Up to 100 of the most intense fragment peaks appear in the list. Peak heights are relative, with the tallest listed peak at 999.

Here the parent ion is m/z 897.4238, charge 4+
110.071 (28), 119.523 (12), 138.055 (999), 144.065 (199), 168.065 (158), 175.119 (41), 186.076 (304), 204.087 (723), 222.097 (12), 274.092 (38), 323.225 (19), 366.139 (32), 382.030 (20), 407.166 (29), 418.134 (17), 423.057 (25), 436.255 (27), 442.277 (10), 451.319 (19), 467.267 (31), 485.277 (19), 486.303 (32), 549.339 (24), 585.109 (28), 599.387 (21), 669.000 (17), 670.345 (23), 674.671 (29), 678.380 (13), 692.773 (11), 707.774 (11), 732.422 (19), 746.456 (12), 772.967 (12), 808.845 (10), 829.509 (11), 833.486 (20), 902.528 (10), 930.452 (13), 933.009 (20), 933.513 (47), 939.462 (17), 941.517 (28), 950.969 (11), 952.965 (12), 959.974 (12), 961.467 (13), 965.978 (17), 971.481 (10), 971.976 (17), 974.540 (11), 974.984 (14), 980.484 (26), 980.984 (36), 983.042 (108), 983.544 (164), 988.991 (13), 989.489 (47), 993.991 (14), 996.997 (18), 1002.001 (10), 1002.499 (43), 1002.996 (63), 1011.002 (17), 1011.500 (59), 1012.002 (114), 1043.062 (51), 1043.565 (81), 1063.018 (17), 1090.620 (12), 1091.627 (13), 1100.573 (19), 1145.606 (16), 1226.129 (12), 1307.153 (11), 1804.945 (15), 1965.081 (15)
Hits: {"[+304.2071]-MIEN[+1704.6347]GSLSFLPTLR": 0.90}
Formula: C144[13C]7H249N25[15N]2O69S; Monoisotopic mass: 3585.6702 Da; Matched intensity: 65%; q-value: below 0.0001; Protein's organism: Homo sapiens; Residues the ladder does not order: G5-L7, P11-L13
Assignments:
ox HexNAc fragment	138.055
ox HexNAc fragment	144.065
ox HexNAc-2H2O	168.065
y1+	175.119
ox HexNAc-H2O	186.076
ox HexNAc	204.087
ox HexHexNAc	366.139
b1+	436.255
y4+	486.303
b2+	549.339
y5+	599.387
b3+	678.380
y6+	746.456
y7+	833.486
Y0++	941.517
Y1++	1043.062
Y1++ iso1	1043.565
y10+	1090.620
y10+ iso1	1091.627

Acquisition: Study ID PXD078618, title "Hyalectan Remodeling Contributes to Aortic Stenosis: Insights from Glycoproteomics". The sample is from Homo sapiens. The sample: material: aortic valve leaflet; extract: guanidine HCl extract, glycopeptide enriched (HILIC-Z); multiplexed groups: control valve, noncalcified and calcified regions of diseased valve, pooled reference. The digestion used trypsin. Recorded with HCD fragmentation (instrument: Orbitrap Ascend).